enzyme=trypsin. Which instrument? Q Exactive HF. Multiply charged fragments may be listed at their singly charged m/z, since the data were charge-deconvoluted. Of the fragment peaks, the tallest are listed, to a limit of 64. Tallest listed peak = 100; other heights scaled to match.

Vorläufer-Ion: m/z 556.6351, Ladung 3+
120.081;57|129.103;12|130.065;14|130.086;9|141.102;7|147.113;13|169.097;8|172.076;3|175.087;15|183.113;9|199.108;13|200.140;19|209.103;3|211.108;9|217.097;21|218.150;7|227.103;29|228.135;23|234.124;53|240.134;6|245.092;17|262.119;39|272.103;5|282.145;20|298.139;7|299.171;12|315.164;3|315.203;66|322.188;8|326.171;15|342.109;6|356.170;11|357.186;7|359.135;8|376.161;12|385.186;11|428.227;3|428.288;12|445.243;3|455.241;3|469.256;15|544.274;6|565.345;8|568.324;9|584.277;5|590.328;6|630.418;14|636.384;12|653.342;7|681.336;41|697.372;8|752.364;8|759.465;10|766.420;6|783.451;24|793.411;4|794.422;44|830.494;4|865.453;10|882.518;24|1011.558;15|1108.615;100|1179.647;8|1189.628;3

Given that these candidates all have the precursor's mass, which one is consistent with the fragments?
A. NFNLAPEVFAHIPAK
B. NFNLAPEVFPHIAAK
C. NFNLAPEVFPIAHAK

A = NFNLAPEVFAHIPAK. In terms of matched b and y ions, the counts are 14 for A, 11 for B and 11 for C.

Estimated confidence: confident
Ion assignments:
120.081,immonium F
129.103,y1-H2O
130.086,y1-NH3
141.102,int. AP-CO
147.113,y1
169.097,int. AP
199.108,int. PE-CO
200.140,y2-H2O
209.103,int. AH
218.150,y2
227.103,int. PE
228.135,int. NL
234.124,a2
245.092,b2-NH3
262.119,b2
298.139,int. APE
299.171,int. NLA
315.203,y3
322.188,int. AHI
326.171,int. PEV
356.170,int. FAH
359.135,b3-NH3
376.161,b3
428.288,y4
455.241,int. VFAH
469.256,int. FAHI
544.274,int. PEVFA
565.345,y5
590.328,y11++
636.384,y6
681.336,int. PEVFAH
766.420,y7-NH3
783.451,y7
882.518,y8
1011.558,y9
1108.615,y10
1179.647,y11